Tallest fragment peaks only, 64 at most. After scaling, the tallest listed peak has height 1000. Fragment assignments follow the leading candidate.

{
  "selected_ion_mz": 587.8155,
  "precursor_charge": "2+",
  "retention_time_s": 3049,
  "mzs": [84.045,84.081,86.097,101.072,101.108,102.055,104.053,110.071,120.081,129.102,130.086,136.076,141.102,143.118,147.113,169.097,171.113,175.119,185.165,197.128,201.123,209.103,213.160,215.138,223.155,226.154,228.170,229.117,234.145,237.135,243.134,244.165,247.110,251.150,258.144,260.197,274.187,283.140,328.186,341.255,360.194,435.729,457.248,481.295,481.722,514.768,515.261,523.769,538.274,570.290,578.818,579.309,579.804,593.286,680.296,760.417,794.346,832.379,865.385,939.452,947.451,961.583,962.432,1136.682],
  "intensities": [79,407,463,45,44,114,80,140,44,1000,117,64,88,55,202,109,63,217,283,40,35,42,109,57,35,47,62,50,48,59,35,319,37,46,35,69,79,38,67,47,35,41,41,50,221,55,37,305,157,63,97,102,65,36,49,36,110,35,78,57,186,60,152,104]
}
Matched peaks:
- y1, 175.119
- y7, 947.451
- y8^2, 523.769
- b2, 228.170
- b3, 341.255
- y8-18^2, 514.768
- y8-17^2, 515.261
- b4-18^2, 226.154
- a1, 101.108
- immonium E-18, 84.045
- immonium K-17, 84.081
- immonium L/I, 86.097
- immonium Q, 101.072
- immonium E, 102.055
Possible peptides:
1) KVIQTDEWR | 0.65
2) VKGDMDVSVPK | 0.15
Different peptides fit this precursor.

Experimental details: Organisms in this study: Homo sapiens and Mus musculus. Protease: trypsin. Instrument = Q Exactive.